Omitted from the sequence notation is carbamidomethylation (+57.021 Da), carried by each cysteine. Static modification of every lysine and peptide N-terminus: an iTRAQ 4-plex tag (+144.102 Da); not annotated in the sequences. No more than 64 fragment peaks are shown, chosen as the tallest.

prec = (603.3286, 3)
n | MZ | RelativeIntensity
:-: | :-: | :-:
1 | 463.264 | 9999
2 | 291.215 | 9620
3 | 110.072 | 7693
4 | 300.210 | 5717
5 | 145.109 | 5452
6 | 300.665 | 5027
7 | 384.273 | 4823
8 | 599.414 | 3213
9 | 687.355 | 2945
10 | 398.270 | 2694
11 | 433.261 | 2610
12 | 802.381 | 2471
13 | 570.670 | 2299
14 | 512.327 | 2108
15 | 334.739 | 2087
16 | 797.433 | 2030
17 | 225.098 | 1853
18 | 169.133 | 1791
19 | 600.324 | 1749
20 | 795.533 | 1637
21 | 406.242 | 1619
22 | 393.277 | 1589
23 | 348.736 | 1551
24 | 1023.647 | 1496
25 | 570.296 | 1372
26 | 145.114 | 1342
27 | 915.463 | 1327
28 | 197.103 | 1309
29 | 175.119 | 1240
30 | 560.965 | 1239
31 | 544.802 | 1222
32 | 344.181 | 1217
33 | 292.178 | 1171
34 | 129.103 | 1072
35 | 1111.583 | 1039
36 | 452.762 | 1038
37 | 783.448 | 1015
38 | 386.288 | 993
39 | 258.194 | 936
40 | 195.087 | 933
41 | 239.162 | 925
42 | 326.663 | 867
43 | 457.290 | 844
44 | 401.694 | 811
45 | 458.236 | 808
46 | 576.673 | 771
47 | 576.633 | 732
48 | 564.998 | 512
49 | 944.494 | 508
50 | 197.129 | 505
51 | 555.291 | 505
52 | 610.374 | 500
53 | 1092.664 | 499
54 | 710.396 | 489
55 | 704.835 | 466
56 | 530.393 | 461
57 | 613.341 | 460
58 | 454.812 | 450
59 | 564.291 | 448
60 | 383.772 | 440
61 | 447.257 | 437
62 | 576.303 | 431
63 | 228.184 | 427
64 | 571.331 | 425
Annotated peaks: 291.215 [y(1)]; 406.242 [y(2)]; 463.264 [y(3)]; 600.324 [y(4)]; 300.665 [y(4)++]; 687.355 [y(5)]; 344.181 [y(5)++]; 802.381 [y(6)]; 401.694 [y(6)++]; 915.463 [y(7)]; 458.236 [y(7)++]; 1111.583 [y(9)]; 258.194 [b(1)]; 530.393 [b(2)]; 447.257 [b(5)++]; 599.414 [b(3)-H3PO4]; 300.210 [b(3)-H3PO4++]; 348.736 [b(4)-H3PO4++]; 795.533 [b(5)-H3PO4]; 398.270 [b(5)-H3PO4++]; 454.812 [b(6)-H3PO4++]; 1023.647 [b(7)-H3PO4]; 512.327 [b(7)-H3PO4++]; 710.396 [b(11)-H3PO4++]; 570.670 [p-H3PO4+++]; 169.133 [int. PV-CO]; 195.087 [int. HG]; 197.103 [int. SH-CO]; 197.129 [int. PV]; 225.098 [int. SH]; 110.072 [immonium H]; 145.109 [whole tag]
Proposed peptides:
1. LKS[+79.9663]PVLDSHGDK | 99%
Modifications: phosphorylation on S3 | Precursor mass error: +1.8 ppm | Intensity explained: 70% | Bonds covered: 10 of 11 | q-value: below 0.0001 | Observed mass: 1806.964 Da | Residues the ladder does not order: P4-V5

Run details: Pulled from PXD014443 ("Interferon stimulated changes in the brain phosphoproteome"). The sample was taken from Mus musculus. The sample: material: primary astrocytes; extract: singly phosphorylated peptides; fraction: 2. The proteins had been digested by trypsin. Spectra were acquired on Q Exactive.